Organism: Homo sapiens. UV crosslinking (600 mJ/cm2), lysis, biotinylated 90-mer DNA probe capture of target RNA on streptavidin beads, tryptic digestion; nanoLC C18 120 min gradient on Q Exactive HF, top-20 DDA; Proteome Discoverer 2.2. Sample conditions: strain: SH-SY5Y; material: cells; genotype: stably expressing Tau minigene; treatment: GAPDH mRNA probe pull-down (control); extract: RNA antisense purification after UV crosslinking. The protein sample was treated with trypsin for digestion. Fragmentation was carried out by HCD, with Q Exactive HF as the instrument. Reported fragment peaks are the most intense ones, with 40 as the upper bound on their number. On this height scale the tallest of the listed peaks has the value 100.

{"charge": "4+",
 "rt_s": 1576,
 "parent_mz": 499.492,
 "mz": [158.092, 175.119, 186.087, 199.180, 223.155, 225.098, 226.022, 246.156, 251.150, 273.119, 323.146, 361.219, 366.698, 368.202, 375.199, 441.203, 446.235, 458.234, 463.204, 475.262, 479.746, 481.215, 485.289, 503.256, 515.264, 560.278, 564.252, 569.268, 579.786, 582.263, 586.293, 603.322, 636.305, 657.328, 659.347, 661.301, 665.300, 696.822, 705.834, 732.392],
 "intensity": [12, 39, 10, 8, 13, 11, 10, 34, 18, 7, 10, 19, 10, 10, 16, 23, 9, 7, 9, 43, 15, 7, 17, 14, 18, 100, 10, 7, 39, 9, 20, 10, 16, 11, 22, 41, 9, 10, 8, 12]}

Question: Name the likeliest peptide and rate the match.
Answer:
1. HLTSRHPEAEM[Dioxidation]AQNSVR [strong, 90%]

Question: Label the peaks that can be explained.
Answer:
y1	175.12
y3	361.22
y4	475.26
y5	603.32
b2	251.15
b6	732.39
b6++	366.70
b8++	479.75
b9++	515.26
b10++	579.79
b11++	661.30
b11+++	441.20
b12++	696.82
y1-NH3	158.09
y4-NH3	458.23
y5-NH3	586.29
y6-NH3	657.33
a2	223.16

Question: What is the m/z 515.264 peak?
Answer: Ion: b9++. m/z: 515.264. Corresponds to the first 9 residues (HLTSRHPEA), charge 2+.

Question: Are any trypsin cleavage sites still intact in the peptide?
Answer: The peptide has 1, after R5.

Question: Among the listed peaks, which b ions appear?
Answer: b2, b6, b8, b9, b10, b11 and b12.